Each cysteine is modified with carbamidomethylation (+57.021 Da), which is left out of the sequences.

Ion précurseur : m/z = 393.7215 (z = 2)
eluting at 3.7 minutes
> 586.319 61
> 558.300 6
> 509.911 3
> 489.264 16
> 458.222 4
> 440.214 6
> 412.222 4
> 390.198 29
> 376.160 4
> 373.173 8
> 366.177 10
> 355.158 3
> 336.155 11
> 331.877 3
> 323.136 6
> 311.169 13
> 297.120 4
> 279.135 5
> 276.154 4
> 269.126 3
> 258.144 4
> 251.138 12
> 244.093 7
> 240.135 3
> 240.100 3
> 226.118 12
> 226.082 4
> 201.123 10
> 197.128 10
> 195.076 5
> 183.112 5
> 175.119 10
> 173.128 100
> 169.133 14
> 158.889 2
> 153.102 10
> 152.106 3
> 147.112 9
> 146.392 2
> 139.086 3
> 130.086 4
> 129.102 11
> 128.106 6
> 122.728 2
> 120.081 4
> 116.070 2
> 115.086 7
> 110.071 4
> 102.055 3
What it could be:
* SIPVNEK	95%
Modifications: none
Monoisotopic mass: 785.4283 Da
Mass error: +0.2 ppm
Intensity explained: 67%
Bonds covered: 5 of 6
Measured neutral mass: 785.428 Da
Residues whose order the peaks leave open: S1-I2
Ions assigned: a2 173.13 | y5 586.32 | y3 390.20 | y4 489.26 | int PV-CO 169.13 | int PVN 311.17 | y1-H2O 129.10 | b2 201.12 | int PV 197.13 | y1 147.11 | y3-NH3 373.17 | int NE 244.09 | int PVNE 440.21 | b2-H2O 183.11 | y2 276.15 | y2-H2O 258.14 | y1-NH3 130.09 | int NE-H2O 226.08 | immonium E 102.06

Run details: The digest was prepared with trypsin. Spectrometer: Orbitrap Fusion Lumos.